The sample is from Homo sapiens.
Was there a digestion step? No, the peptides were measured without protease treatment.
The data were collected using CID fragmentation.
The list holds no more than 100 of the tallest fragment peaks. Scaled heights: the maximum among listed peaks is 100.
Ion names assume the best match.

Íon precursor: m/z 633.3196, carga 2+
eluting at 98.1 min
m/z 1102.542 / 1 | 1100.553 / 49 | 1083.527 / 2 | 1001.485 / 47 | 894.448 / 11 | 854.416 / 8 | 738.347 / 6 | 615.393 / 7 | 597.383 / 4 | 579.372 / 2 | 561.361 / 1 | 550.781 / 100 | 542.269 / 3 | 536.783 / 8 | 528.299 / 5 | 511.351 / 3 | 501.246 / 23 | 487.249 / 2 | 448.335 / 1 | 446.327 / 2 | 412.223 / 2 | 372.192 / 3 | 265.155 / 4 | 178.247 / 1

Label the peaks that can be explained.
y2 265.155, b3 372.192, y3 412.223, b8++ 501.246, b4 528.299, b9-NH3++ 542.269, b9++ 550.781, y6 738.347, b7 854.416, y7 894.448, b8 1001.485, b9-NH3 1083.527, b9 1100.553

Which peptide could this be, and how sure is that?
[Gln->pyro-Glu]-QIFRPDNFVF, probability 0.99

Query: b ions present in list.
b3, b4, b7, b8 and b9.

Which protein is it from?
Tubulin beta-4A chain (TUBB4A, P04350), residues 83 to 92; it is shared, with other genes numbering 4.

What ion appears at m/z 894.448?
That peak, m/z 894.448, is y7: the last 7 residues (RPDNFVF), charge 1+.

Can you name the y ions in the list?
y2, y3, y6 and y7.